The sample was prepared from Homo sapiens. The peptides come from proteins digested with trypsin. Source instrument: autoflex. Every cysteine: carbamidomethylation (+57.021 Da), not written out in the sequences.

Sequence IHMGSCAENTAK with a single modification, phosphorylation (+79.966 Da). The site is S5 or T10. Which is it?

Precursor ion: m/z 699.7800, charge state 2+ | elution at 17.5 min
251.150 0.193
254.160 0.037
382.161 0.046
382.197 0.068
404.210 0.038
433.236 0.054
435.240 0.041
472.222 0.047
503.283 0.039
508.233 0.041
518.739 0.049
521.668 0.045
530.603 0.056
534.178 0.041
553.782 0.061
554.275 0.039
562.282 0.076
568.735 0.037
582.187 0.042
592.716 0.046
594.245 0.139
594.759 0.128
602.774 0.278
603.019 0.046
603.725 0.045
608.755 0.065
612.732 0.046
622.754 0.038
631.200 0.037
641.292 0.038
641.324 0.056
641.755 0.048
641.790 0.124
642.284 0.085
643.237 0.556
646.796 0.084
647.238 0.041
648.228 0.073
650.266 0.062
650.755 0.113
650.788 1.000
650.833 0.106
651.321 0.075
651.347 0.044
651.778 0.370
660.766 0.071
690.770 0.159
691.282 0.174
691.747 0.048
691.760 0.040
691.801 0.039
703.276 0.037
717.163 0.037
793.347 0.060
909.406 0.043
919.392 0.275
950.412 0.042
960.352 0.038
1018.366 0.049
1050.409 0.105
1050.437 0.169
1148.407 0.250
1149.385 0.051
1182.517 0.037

Checked against y4 at 433.236, y5 at 562.282 and y7 at 793.347: S5 fits, no fit for T10. The location is S5: IHMGS(ph)CAENTAK.

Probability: 0.99
Assigned peaks:
- 251.15: b2
- 433.24: y4
- 508.23: b5-H3PO4
- 562.28: y5
- 594.25: y11-H3PO4^2
- 643.24: y11^2
- 650.79: p-H3PO4^2
- 690.77: p-H2O^2
- 793.35: y7
- 919.39: y9-H3PO4
- 960.35: y8
- 1050.44: y10-H3PO4
- 1148.41: y10